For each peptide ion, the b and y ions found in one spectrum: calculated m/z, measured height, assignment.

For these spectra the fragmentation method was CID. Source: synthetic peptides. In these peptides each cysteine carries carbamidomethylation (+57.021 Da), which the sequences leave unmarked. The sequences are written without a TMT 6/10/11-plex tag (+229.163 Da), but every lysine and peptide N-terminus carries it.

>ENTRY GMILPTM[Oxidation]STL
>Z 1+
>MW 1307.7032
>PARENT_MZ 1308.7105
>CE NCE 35
m/z | abundance | label
418.232 | 12 | b_2
531.316 | 33 | b_3
644.400 | 100 | b_4
665.317 | 12 | y_6
741.453 | 2 | b_5
778.401 | 8 | y_7
842.501 | 12 | b_6
891.486 | 1 | y_8
989.536 | 10 | b_7
1076.568 | 10 | b_8
1177.616 | 20 | b_9

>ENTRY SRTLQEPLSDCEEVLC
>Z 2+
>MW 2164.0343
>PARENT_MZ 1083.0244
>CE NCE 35
m/z | abundance | label
391.201 | 1 | y_3
473.303 | 2 | b_2
574.351 | 1 | b_3
577.840 | 2 | b_8++
621.356 | 2 | b_9++
678.870 | 23 | b_10++
687.435 | 3 | b_4
758.885 | 3 | b_11++
809.317 | 6 | y_6
815.494 | 11 | b_5
823.406 | 15 | b_12++
887.928 | 55 | b_13++
924.344 | 3 | y_7
937.462 | 80 | b_14++
944.536 | 37 | b_6
994.004 | 100 | b_15++
1041.589 | 8 | b_7
1154.673 | 11 | b_8
1221.513 | 14 | y_10
1241.705 | 4 | b_9
1350.555 | 2 | y_11
1356.732 | 30 | b_10
1478.614 | 1 | y_12
1645.805 | 4 | b_12
1774.848 | 6 | b_13
1848.847 | 1 | y_15
1873.916 | 7 | b_14
1987.000 | 3 | b_15

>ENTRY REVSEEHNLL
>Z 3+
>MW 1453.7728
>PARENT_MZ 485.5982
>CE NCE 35
m/z | abundance | label
245.186 | 8 | y_2
248.648 | 16 | y_4++
359.229 | 4 | y_3
377.690 | 8 | y_6++
386.271 | 8 | b_1
415.732 | 12 | b_5++
421.206 | 12 | y_7++
470.740 | 12 | y_8++
548.783 | 76 | b_7++
605.804 | 100 | b_8++
625.330 | 20 | y_5
662.346 | 20 | b_9++
830.457 | 8 | b_5

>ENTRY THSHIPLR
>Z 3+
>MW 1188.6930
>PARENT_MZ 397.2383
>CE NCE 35
m/z | abundance | label
175.119 | 7 | y_1
234.642 | 3 | b_2++
249.674 | 2 | y_4++
278.158 | 4 | b_3++
288.203 | 2 | y_2
318.203 | 21 | y_5++
331.218 | 5 | b_1
346.688 | 51 | b_4++
361.719 | 24 | y_6++
385.256 | 100 | y_3
403.230 | 6 | b_5++
430.248 | 1 | y_7++
451.756 | 5 | b_6++
468.277 | 21 | b_2
498.340 | 29 | y_4
508.298 | 7 | b_7++
555.309 | 12 | b_3
635.399 | 4 | y_5
692.368 | 7 | b_4
722.431 | 1 | y_6
805.452 | 1 | b_5

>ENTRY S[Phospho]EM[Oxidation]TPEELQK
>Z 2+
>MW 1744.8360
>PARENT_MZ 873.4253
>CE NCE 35
m/z | abundance | label
376.276 | 21 | y_1
397.169 | 9 | b_1
486.782 | 3 | y_6++
504.334 | 16 | y_2
526.211 | 7 | b_2
610.823 | 1 | y_8++
617.418 | 33 | y_3
673.247 | 10 | b_3
675.345 | 1 | y_9++
746.461 | 35 | y_4
774.294 | 11 | b_4
972.556 | 100 | y_6
1000.390 | 9 | b_6
1073.604 | 25 | y_7
1129.432 | 10 | b_7
1220.639 | 12 | y_8
1242.516 | 4 | b_8
1349.682 | 10 | y_9
1370.575 | 10 | b_9

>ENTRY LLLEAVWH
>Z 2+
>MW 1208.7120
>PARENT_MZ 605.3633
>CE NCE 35
m/z | abundance | label
342.156 | 30 | y_2
343.254 | 8 | b_1
441.224 | 3 | y_3
456.338 | 4 | b_2
512.262 | 7 | y_4
569.422 | 5 | b_3
641.304 | 1 | y_5
698.465 | 17 | b_4
754.388 | 2 | y_6
769.502 | 33 | b_5
867.472 | 9 | y_7
868.570 | 100 | b_6
1054.650 | 50 | b_7

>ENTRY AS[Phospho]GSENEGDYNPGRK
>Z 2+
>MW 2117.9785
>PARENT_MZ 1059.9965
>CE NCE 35
m/z | abundance | label
301.207 | 2 | b_1
376.276 | 17 | y_1
468.206 | 3 | b_2
525.227 | 1 | b_3
532.377 | 2 | y_2
568.307 | 1 | y_8++
589.398 | 2 | y_3
612.259 | 2 | b_4
632.828 | 6 | y_9++
686.451 | 26 | y_4
689.849 | 2 | y_10++
741.302 | 4 | b_5
754.371 | 2 | y_11++
800.494 | 7 | y_5
826.397 | 5 | y_13++
855.345 | 4 | b_6
872.362 | 18 | b_14++
909.896 | 5 | y_14++
963.557 | 100 | y_6
984.387 | 18 | b_7
1041.409 | 42 | b_8
1078.584 | 2 | y_7
1135.606 | 20 | y_8
1156.436 | 38 | b_9
1264.648 | 5 | y_9
1319.499 | 4 | b_10
1378.691 | 11 | y_10
1433.542 | 12 | b_11
1507.734 | 3 | y_11
1594.766 | 2 | y_12
1651.787 | 12 | y_13
1743.717 | 6 | b_14

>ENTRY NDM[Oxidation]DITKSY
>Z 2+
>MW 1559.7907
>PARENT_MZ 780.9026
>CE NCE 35
m/z | abundance | label
344.213 | 10 | b_1
459.240 | 74 | b_2
606.275 | 6 | b_3
609.300 | 4 | y_8++
626.371 | 18 | y_3
646.850 | 37 | b_7++
690.366 | 47 | b_8++
721.302 | 56 | b_4
727.419 | 37 | y_4
834.386 | 9 | b_5
840.503 | 100 | y_5
935.434 | 4 | b_6
955.530 | 8 | y_6
1102.565 | 40 | y_7
1217.592 | 6 | y_8

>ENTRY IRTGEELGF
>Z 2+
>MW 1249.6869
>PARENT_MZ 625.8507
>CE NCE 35
m/z | abundance | label
223.108 | 8 | y_2
329.216 | 3 | b_4++
336.192 | 2 | y_3
343.254 | 4 | b_1
393.737 | 23 | b_5++
458.258 | 100 | b_6++
465.234 | 1 | y_4
499.355 | 7 | b_2
514.801 | 53 | b_7++
543.311 | 97 | b_8++
594.277 | 9 | y_5
600.403 | 1 | b_3
657.424 | 1 | b_4
752.346 | 1 | y_7
786.467 | 5 | b_5
908.447 | 8 | y_8
915.510 | 21 | b_6
1028.594 | 13 | b_7
1085.615 | 9 | b_8

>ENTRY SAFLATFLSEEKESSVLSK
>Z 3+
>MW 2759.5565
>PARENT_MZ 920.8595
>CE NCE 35
m/z | abundance | label
317.202 | 15 | b_1
376.276 | 31 | y_1
388.239 | 29 | b_2
463.308 | 47 | y_2
489.787 | 3 | y_7++
535.308 | 64 | b_3
576.392 | 63 | y_3
648.392 | 54 | b_4
668.416 | 93 | y_8++
675.460 | 39 | y_4
719.429 | 58 | b_5
732.937 | 66 | y_9++
762.492 | 32 | y_5
797.459 | 29 | y_10++
820.477 | 44 | b_6
840.975 | 68 | y_11++
849.524 | 71 | y_6
892.006 | 76 | b_12++
897.517 | 59 | y_12++
956.527 | 100 | b_13++
967.545 | 27 | b_7
971.051 | 56 | y_13++
978.567 | 39 | y_7
1000.043 | 44 | b_14++
1021.575 | 73 | y_14++
1043.559 | 44 | b_15++
1057.093 | 61 | y_15++
1080.629 | 46 | b_8
1093.093 | 34 | b_16++
1113.635 | 76 | y_16++
1149.635 | 71 | b_17++
1167.661 | 14 | b_9
1187.170 | 36 | y_17++
1193.151 | 41 | b_18++
1222.688 | 58 | y_18++
1296.704 | 19 | b_10
1335.825 | 12 | y_8
1425.746 | 32 | b_11
1464.867 | 10 | y_9
1593.910 | 7 | y_10
1680.942 | 10 | y_11
1783.004 | 3 | b_12
1794.026 | 2 | y_12
1912.047 | 5 | b_13
1941.094 | 2 | y_13

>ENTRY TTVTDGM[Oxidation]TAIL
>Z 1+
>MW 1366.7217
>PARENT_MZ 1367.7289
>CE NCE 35
m/z | abundance | label
432.266 | 2 | b_2
531.334 | 7 | b_3
632.382 | 5 | b_4
747.409 | 76 | b_5
804.430 | 7 | b_6
951.465 | 12 | b_7
1052.513 | 12 | b_8
1123.550 | 42 | b_9
1236.634 | 100 | b_10